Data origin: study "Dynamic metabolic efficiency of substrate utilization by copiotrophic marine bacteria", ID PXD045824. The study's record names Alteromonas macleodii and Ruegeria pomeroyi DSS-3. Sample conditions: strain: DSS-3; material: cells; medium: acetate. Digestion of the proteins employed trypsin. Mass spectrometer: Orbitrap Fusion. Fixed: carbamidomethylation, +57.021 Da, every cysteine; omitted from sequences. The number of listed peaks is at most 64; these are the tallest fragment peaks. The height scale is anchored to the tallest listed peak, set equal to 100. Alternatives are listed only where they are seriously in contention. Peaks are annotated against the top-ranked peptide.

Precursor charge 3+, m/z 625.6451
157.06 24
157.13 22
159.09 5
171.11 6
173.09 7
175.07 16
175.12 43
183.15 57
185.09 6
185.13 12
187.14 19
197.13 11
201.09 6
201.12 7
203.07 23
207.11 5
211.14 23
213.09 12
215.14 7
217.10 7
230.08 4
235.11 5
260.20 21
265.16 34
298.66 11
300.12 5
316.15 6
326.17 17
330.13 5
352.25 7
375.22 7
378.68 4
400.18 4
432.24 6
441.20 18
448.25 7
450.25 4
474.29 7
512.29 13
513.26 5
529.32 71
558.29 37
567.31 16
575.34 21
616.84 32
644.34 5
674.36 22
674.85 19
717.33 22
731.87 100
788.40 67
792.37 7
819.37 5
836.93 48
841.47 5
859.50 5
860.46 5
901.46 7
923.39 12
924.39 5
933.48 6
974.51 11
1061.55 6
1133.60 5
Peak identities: 731.87: y13^2; 529.32: y4; 788.40: y14^2; 183.15: internal PL-CO; 836.93: y15^2; 175.12: y1; 558.29: y10-H2O^2; 265.16: y4^2; 616.84: y11^2; 211.14: internal PL; 203.07: b2; 674.36: y12^2; 157.13: internal AL-CO; 441.20: internal DPLD; 326.17: internal DPL; 567.31: y10^2; 175.07: a2; 512.29: y4-NH3; 213.09: internal DP; 185.13: internal AL; 217.10: internal FS-H2O; 185.09: internal DP-CO; 644.34: y5; 300.12: b3; 1133.60: y10; 235.11: internal FS; 207.11: internal FS-CO; 330.13: internal DDV; 450.25: y8^2
Proposed peptide: SDPLDDVFSALADPTRR
ID confidence: 0.99
Modifications: none; Molecular formula: C80H127N23O29; Theoretical neutral mass: 1873.9170 Da; Intensity explained: 70%; Bond coverage: 10 of 16; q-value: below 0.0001; Residues the ladder does not order: S1-D2, F8-S9, A10-A12, P14-R16
Probably co-isolated: VADNITAMSDGNLTVDLK/3 at m/z 626.32, with 171.11: b2; 260.20: y2; 375.22: y3; 400.18: b4; 474.29: y4; 513.26: b5; 575.34: y5; 974.51: y9; 1061.55: y10